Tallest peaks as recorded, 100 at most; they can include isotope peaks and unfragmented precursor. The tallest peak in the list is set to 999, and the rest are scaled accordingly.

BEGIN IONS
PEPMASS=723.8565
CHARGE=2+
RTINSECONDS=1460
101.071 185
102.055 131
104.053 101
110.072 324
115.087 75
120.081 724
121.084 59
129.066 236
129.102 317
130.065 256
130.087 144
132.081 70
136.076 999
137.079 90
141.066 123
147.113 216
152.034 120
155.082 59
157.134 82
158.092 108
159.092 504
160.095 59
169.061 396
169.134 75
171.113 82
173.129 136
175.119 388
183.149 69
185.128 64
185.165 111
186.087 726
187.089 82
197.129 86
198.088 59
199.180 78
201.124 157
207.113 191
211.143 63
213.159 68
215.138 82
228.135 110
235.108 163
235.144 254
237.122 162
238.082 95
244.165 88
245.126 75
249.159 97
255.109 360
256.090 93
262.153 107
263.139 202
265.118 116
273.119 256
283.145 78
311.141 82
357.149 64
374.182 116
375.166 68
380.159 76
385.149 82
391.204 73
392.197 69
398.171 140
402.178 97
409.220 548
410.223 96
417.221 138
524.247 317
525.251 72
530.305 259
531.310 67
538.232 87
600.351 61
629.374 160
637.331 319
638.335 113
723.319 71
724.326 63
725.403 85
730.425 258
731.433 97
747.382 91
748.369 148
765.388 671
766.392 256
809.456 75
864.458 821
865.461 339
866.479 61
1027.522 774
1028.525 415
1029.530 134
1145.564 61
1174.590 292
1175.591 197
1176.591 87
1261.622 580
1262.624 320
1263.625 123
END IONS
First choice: GQSFYVQIDFSR (confidence 0.99)
Mods: none; Molecular formula: C66H95N17O20; Calculated mass: 1445.6939 Da; Precursor mass error: +3.1 ppm; Bond coverage: 10 of 11; Source protein: Coagulation factor XIII A chain (F13A1, P00488); Taxon: Homo sapiens; Measured neutral mass: 1445.698 Da
Assignments: 175.12: y1; 262.15: y2; 409.22: y3; 524.25: y4; 637.33: y5; 765.39: y6; 864.46: y7; 1027.52: y8; 1174.59: y9; 1261.62: y10; 186.09: b2; 273.12: b3; 392.20: y3-NH3; 747.38: y6-H2O; 748.37: y6-NH3; 169.06: b2-NH3; 255.11: b3-H2O; 256.09: b3-NH3; 402.18: b4-H2O; 158.09: a2; 245.13: a3; 207.11: internal SF-CO; 228.14: internal VQ; 235.11: internal SF; 235.14: internal YV-CO; 263.14: internal YV; 283.15: internal FY-CO; 311.14: internal FY; 380.16: internal SFY-H2O; 398.17: internal SFY; 101.07: Q immonium; 120.08: F immonium; 136.08: Y immonium; 121.08: F immonium iso1; 137.08: Y immonium iso1; 187.09: b2 iso1; 410.22: y3 iso1; 525.25: y4 iso1; 638.34: y5 iso1; 766.39: y6 iso1; 865.46: y7 iso1; 1028.53: y8 iso1; 1029.53: y8 iso2; 1175.59: y9 iso1; 1176.59: y9 iso2; 1262.62: y10 iso1; 1263.63: y10 iso2

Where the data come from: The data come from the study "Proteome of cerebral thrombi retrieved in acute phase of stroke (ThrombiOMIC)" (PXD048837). Source species: Homo sapiens. Recorded for this sample: material: cerebral thrombus; clinical group: acute ischemic stroke with large vessel occlusion; treatment: mechanical thrombectomy; extract: gel portion 130-40 kDa, in-gel tryptic digest. The peptides result from digestion with trypsin. The instrument was Q Exactive, and the fragmentation method was HCD.